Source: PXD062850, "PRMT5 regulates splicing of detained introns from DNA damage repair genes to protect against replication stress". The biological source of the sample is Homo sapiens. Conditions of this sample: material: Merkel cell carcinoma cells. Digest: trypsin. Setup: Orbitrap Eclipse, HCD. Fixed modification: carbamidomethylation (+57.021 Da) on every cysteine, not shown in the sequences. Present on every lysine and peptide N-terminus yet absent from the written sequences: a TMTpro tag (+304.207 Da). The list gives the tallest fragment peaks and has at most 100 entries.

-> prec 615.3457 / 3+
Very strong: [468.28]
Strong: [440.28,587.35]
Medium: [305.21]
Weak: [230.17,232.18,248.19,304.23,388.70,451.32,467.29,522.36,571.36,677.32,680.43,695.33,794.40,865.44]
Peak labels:
451.32 → y1+
522.36 → y2+
680.43 → y4+
695.33 → b4+
794.40 → b5+
865.44 → b6+
677.32 → b4-H2O+
305.21 → intact tag
Leading candidate: DMGSVALDAGTAK
Posterior probability: 0.90
Next best: none close
Modified residues: only the fixed ones; Error: +7.9 ppm; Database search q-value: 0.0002; From protein: GPN-loop GTPase 1 (GPN1, Q9HCN4); Residues: 298-310; Residues the ladder does not order: D1-S4, L7-A9, G10-T11